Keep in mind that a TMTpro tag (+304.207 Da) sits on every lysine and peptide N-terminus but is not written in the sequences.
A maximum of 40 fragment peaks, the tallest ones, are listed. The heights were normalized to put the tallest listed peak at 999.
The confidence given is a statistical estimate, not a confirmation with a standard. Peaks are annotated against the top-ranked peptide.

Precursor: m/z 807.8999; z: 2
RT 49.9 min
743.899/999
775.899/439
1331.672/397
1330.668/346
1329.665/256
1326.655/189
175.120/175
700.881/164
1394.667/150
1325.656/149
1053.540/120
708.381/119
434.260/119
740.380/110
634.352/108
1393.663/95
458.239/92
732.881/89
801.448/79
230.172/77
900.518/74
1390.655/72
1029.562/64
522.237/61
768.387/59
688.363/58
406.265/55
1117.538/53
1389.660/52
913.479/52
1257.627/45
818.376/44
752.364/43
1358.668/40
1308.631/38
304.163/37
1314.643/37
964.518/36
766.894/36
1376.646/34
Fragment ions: 175.120: y1 | 304.163: y2 | 406.265: a1 | 434.260: b1 | 458.239: y4-CH4SO | 522.237: y4 | 688.363: b4-CH4SO | 752.364: b4 | 775.899: precursor-CH4SO²⁺ | 801.448: b5-CH4SO | 900.518: b6-CH4SO | 913.479: y8-CH4SO | 964.518: b6 | 1029.562: b7-CH4SO | 1117.538: y10-CH4SO
ID: EGM(+15.99)NIVEAM(+15.99)ER (very likely)
Mods: oxidation on M3 and oxidation on M9
Precursor error: +8.6 ppm
Matched intensity: 27%
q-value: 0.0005
Species: Mus musculus

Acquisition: Species of origin: Mus musculus. The study examines how protein solubility changes in the mouse hippocampus during aging, profiling soluble and insoluble protein fractions. Samples from different ages and fractions were labelled with 18-plex TMT, pooled, and fractionated by basic pH reverse phase chromatography, so each run holds all conditions. Recorded for this sample: run type: fraction series; material: hippocampus; fraction: 15. enzyme=trypsin. Mass spectrometer Orbitrap Exploris 480, fragmentation HCD.